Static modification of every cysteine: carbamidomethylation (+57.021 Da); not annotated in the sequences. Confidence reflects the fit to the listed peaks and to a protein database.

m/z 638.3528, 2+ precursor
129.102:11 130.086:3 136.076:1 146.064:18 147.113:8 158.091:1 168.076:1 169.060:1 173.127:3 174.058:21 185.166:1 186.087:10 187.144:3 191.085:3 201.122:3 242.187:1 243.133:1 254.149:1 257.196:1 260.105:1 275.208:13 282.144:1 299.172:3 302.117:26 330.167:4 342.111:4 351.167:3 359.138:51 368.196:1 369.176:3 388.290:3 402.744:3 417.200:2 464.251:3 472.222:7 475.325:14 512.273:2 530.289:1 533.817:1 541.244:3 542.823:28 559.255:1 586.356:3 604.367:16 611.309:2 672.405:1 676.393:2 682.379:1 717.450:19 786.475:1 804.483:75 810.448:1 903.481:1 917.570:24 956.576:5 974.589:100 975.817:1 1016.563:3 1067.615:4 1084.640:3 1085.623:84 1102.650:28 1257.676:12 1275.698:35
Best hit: [Acetyl]-MQGLSIESLKK (confidence 0.50); alternatively [Acetyl]-MQGLSLESLKK (confidence 0.50)
Marked peaks (top candidate):
129.102 11 y1-H2O
130.086 3 y1-NH3
136.076 1 unassigned
146.064 18 a1
147.113 8 y1
158.091 1 internal-QG-CO
168.076 1 unassigned
169.060 1 unassigned
173.127 3 internal-LS-CO
174.058 21 b1
185.166 1 unassigned
186.087 10 internal-QG
187.144 3 unassigned
191.085 3 unassigned
201.122 3 internal-LS
242.187 1 internal-LK
243.133 1 internal-IE
254.149 1 unassigned
257.196 1 y2-H2O
260.105 1 unassigned
275.208 13 y2
282.144 1 unassigned
299.172 3 internal-QGL
302.117 26 b2
330.167 4 internal-SIE
342.111 4 b3-NH3
351.167 3 unassigned
359.138 51 b3
368.196 1 unassigned
369.176 3 unassigned
388.290 3 y3
402.744 3 y7^2
417.200 2 internal-SIES
464.251 3 unassigned
472.222 7 b4
475.325 14 y4
512.273 2 unassigned
530.289 1 unassigned
533.817 1 unassigned
541.244 3 b5-H2O
542.823 28 y10-H2O^2
559.255 1 b5
586.356 3 y5-H2O
604.367 16 y5
611.309 2 unassigned
672.405 1 unassigned
676.393 2 unassigned
682.379 1 unassigned
717.450 19 y6
786.475 1 y7-H2O
804.483 75 y7
810.448 1 unassigned
903.481 1 unassigned
917.570 24 y8
956.576 5 y9-H2O
974.589 100 y9
975.817 1 unassigned
1016.563 3 unassigned
1067.615 4 unassigned
1084.640 3 y10-H2O
1085.623 84 y10-NH3
1102.650 28 y10
1257.676 12 unassigned
1275.698 35 p

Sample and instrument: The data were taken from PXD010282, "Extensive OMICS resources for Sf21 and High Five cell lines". Species listed for the study: Spodoptera frugiperda and Trichoplusia ni. Sample details: strain: High Five; material: cells; extract: tryptic peptides, high pH reversed-phase prefractionated; method: MaxQuant Andromeda peak list, HCD FTMS. The digestion used trypsin. The software merged each recognised isotope cluster into one peak at charge 1.